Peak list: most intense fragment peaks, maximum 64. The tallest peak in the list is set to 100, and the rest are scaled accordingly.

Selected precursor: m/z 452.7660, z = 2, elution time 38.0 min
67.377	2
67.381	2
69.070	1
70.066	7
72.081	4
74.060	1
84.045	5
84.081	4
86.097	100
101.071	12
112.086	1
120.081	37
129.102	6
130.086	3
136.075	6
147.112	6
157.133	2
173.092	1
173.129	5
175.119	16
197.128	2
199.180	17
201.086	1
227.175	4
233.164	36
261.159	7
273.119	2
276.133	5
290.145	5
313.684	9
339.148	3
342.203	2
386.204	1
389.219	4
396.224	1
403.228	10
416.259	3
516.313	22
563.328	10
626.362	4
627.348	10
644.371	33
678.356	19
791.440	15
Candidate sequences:
1) LFQILDR: 50%
2) LFQLLDR: 50%
I/L variants: identical fragment masses.
Peak annotations, assuming the first:
84.045 imm Q-17
86.097 imm L/I
101.071 imm Q
112.086 imm R-17
120.081 imm F
175.119 y1
199.180 int. IL-28
227.175 int. IL
233.164 a2
261.159 b2
273.119 y2-17
276.133 int. FQ
290.145 y2
313.684 y5-18(2+)
342.203 int. ILD
386.204 y3-17
389.219 b3
396.224 y6(2+)
403.228 y3
516.313 y4
626.362 y5-18
627.348 y5-17
644.371 y5
791.440 y6

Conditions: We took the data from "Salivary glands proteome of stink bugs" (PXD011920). Comparative proteomics of salivary glands from two phytophagous stink bugs, the invasive brown marmorated stink bug and the native southern green stink bug, to characterise salivary proteins potentially involved in plant-insect interactions. Salivary glands were dissected from mature females of each species and analysed by LC-MS/MS. Salivary glands of four mature females per species dissected, sonicated in extraction buffer, centrifuged; reduced, alkylated, 2D Clean-Up Kit, in-solution trypsin digestion; nanoLC-ESI Q Exactive Plus, positive mode. The sample: material: salivary glands (mature females); extract: soluble protein, trypsin digest. Proteins were digested with trypsin. The mass spectrometer used for acquisition was Q Exactive Plus.